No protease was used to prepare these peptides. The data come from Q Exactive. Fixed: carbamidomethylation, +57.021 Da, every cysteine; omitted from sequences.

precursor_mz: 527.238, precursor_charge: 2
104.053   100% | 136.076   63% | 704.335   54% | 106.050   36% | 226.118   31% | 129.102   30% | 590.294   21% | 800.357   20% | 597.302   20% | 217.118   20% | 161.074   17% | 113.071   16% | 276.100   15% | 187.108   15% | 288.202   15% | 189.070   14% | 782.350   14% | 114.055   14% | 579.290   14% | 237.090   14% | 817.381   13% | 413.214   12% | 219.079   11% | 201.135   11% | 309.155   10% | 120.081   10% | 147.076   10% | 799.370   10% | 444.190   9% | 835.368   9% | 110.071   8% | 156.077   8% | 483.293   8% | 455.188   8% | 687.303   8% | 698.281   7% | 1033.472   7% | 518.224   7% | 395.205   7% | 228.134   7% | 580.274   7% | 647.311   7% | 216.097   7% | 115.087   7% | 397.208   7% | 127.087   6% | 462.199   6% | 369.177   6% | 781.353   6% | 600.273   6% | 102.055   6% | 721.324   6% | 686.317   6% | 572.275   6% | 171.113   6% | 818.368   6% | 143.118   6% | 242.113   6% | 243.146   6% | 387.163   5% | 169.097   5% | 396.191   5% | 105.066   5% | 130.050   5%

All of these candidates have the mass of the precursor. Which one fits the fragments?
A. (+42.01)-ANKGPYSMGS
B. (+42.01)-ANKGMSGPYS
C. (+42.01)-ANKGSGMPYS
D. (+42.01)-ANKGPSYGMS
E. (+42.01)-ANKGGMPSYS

Candidate D, (+42.01)-ANKGPSYGMS. Compare the matched b and y ions: 4 for A, 4 for B, 4 for C, 7 for D and 4 for E.

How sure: 0.99
Identified fragments:
imm. M 104.053
imm. Y 136.076
y1 106.050
b8-NH3 800.357
b6 597.302
GM-CO internal 161.074
y3-H2O 276.100
GM internal 189.070
b1 114.055
b6-H2O 579.290
y2 237.090
b8 817.381
b4 413.214
y2-H2O 219.079
b8-H2O 799.370
y7 698.281
parent-H2O++ 518.224
b4-H2O 395.205
b6-NH3 580.274
y9-NH3++ 462.199
GPS internal 242.113
NK internal 243.146
b4-NH3 396.191